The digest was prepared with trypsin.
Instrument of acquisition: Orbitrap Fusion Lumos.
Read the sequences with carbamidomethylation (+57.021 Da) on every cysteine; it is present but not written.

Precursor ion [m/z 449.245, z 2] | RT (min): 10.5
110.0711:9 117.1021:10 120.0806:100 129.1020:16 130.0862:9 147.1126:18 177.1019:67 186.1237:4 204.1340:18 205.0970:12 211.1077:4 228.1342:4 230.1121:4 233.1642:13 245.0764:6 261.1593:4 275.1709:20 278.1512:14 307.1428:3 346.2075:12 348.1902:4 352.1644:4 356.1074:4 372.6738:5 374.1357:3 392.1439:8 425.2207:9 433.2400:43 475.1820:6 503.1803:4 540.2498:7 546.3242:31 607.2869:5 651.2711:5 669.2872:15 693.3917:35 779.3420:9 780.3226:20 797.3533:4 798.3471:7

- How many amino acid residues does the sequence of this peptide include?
  The peptide has 9 residues.

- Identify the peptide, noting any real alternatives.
  GFFLSAAGK
ID confidence: almost certain, 99%

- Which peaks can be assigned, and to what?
  y1 = 147.1126, y2 = 204.1340, y3 = 275.1709, y4 = 346.2075, y5 = 433.2400, y6 = 546.3242, y7 = 693.3917, b2 = 205.0970, b3 = 352.1644, y1-H2O = 129.1020, y1-NH3 = 130.0862, y2-H2O = 186.1237, a2 = 177.1019, int(SAA) = 230.1121, int(FL-CO) = 233.1642, int(FL) = 261.1593, int(FLS) = 348.1902, imm F = 120.0806

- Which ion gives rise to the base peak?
  The peak at m/z 120.0806 is imm F: the immonium ion of phenylalanine.

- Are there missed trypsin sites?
  No.